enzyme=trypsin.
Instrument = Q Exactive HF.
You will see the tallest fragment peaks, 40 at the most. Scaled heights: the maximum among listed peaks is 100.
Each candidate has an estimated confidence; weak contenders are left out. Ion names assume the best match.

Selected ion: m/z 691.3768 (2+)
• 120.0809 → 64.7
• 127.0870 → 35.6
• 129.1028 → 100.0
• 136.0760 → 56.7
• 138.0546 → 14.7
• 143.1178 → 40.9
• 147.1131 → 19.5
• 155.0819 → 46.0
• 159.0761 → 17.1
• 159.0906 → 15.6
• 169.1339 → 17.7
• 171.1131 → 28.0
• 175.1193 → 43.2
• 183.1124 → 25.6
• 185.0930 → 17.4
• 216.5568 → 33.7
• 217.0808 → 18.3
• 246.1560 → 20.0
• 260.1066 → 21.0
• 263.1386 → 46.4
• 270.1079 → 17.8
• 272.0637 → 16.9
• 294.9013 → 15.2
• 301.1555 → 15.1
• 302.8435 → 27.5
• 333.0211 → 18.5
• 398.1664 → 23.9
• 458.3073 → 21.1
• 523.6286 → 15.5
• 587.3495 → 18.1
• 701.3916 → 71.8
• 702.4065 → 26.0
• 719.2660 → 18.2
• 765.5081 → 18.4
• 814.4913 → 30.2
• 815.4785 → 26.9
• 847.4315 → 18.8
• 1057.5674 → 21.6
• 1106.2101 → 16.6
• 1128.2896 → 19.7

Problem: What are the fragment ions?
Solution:
- y1 +R, 175.1193
- y2 +A, 246.1560
- y4 +IV, 458.3073
- y5 +E, 587.3495
- y6 +N, 701.3916
- y7 +I, 814.4913
- y9 +DQ, 1057.5674
- b2 +AV, 171.1131
- a2, 143.1178
- internal GPD, 270.1079
- internal GPDQ, 398.1664

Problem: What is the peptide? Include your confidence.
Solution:
1) AVGPDQINEIVAR (near certain, 99%)

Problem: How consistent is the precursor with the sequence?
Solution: theoretical_mz=691.3753; error=+2.1 ppm.

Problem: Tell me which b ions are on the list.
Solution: b2.